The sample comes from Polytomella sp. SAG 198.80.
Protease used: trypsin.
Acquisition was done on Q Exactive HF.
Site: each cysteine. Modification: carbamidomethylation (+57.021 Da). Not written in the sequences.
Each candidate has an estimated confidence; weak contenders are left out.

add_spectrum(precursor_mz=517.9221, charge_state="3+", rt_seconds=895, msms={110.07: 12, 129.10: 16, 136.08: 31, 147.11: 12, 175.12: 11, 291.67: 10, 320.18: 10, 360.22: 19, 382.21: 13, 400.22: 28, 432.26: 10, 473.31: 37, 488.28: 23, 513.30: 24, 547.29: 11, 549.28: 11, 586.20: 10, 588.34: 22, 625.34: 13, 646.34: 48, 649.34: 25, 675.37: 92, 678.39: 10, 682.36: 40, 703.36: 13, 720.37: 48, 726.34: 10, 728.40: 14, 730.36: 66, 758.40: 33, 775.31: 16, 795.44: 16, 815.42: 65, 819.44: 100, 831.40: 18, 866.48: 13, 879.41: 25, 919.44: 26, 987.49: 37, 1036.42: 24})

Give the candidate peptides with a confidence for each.
#1 KGVDICGM(ox)SDLGGVK: 99%

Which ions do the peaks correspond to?
147.11 (y1) | 360.22 (y4) | 473.31 (y5) | 588.34 (y6) | 675.37 (y7) | 400.22 (b4) | 513.30 (b5) | 730.36 (b7) | 129.10 (y1-H2O) | 382.21 (b4-H2O)

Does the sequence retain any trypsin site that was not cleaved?
1 (after K1).